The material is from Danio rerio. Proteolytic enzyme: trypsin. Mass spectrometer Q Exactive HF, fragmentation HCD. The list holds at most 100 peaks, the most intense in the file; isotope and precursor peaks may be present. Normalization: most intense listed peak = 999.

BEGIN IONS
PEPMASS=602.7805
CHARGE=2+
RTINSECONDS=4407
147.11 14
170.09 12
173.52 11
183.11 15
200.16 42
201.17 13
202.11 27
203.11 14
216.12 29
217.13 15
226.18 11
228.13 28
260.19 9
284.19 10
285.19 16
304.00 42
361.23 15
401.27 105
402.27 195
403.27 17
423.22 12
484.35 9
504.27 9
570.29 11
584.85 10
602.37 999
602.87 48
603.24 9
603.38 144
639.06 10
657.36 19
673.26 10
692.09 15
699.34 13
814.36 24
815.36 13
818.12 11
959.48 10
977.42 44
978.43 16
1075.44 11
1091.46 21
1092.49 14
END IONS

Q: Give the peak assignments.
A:
| m/z | ion |
|---|---|
| 147.11 | y1 |
| 228.13 | b2 |
| 423.22 | y3 |
| 570.29 | y4 |
| 699.34 | y5 |
| 814.36 | y6 |
| 815.36 | y6 iso1 |
| 977.42 | y7 |
| 978.43 | y7 iso1 |
| 1091.46 | y8 |

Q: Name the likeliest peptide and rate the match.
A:
* INYDEFFEK, probability 99%

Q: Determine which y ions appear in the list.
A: y1, y3, y4, y5, y6, y7 and y8.

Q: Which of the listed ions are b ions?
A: b2.

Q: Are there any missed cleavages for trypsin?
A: There are none.